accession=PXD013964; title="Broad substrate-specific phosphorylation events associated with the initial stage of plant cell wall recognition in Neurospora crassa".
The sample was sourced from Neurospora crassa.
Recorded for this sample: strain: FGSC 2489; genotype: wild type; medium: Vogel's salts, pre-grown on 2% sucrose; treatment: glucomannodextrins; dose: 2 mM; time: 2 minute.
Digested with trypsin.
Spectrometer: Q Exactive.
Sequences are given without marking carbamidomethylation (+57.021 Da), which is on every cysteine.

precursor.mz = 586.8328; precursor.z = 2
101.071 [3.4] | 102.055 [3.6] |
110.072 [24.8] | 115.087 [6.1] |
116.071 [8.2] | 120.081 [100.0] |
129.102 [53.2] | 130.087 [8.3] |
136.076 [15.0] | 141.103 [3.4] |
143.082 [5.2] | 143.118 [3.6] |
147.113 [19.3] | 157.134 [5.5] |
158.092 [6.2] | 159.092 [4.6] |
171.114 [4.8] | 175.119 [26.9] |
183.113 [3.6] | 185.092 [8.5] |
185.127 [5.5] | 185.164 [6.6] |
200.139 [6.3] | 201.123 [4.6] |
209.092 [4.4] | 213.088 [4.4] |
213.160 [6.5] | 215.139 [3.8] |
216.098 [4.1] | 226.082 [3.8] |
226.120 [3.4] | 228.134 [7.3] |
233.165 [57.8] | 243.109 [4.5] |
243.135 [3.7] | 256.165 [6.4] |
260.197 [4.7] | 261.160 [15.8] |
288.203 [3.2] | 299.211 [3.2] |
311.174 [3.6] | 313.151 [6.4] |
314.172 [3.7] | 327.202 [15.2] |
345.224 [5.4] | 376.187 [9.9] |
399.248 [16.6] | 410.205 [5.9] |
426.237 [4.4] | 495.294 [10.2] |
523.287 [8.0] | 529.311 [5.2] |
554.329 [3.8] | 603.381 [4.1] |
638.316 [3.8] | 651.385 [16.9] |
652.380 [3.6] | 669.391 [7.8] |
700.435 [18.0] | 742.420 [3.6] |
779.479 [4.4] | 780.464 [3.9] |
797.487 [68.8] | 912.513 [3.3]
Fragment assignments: 147.113 = y1+ +K; 603.381 = y5+; 700.435 = y6+ +P; 797.487 = y7+ +P; 399.248 = y7++; 912.513 = y8+ +D; 261.160 = b2+ +FL; 376.187 = b3+ +D; 129.102 = y1-H2O+; 130.087 = y1-NH3+; 779.479 = y7-H2O+; 780.464 = y7-NH3+; 233.165 = a2+; 185.092 = int(DP-CO); 200.139 = int(NL-CO); 213.088 = int(DP); 216.098 = int(TN); 228.134 = int(NL); 313.151 = int(PTN); 410.205 = int(PPTN); 426.237 = int(PTNL); 523.287 = int(PPTNL); 554.329 = int(PTNLK); 651.385 = int(PPTNLK); 120.081 = imm F
ID: FLDPPTNLKK
Confidence: 0.90
Intensity explained: 65%; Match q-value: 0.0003; Neutral mass: 1171.651 Da; Order taken from the database: F1-L2, T6-K9